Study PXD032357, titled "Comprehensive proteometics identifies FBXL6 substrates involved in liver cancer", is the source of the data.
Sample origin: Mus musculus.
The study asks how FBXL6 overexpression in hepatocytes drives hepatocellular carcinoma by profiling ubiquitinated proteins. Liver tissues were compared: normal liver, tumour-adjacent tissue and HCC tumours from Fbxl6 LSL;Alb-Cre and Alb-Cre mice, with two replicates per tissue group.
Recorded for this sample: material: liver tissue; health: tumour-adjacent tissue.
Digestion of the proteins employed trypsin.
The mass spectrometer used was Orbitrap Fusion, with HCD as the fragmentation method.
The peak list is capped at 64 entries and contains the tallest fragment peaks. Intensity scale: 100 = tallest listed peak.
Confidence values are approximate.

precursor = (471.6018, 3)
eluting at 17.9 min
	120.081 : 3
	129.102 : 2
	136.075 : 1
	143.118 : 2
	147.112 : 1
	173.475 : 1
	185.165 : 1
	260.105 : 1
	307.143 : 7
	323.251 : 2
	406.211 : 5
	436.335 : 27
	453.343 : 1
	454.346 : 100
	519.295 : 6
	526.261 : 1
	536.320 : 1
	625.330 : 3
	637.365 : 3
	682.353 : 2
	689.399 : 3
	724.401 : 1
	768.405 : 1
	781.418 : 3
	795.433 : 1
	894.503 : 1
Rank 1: VPK(+114.04)GEVGLLVC(+57.02)K 99%
Modified residues: a diglycine remnant of ubiquitin on K3 and carbamidomethylation on C11
Chemical formula: C62H109N17O18S
Intensity explained: 17%
Bond coverage: 7 of 11
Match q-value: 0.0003
Source protein: Long-chain fatty acid transport protein 2 (Slc27a2, O35488)
Protein positions: 417-428
Precursor neutral mass: 1411.784 Da
Order not fixed by the main ion series: V1-E5
Peak identities:
* 147.112 = y1
* 307.143 = y2
* 406.211 = y3
* 519.295 = y4
* 689.399 = y6
* 625.330 = b5
* 724.401 = b6
* 781.418 = b7
* 894.503 = b8
* 129.102 = y1-H2O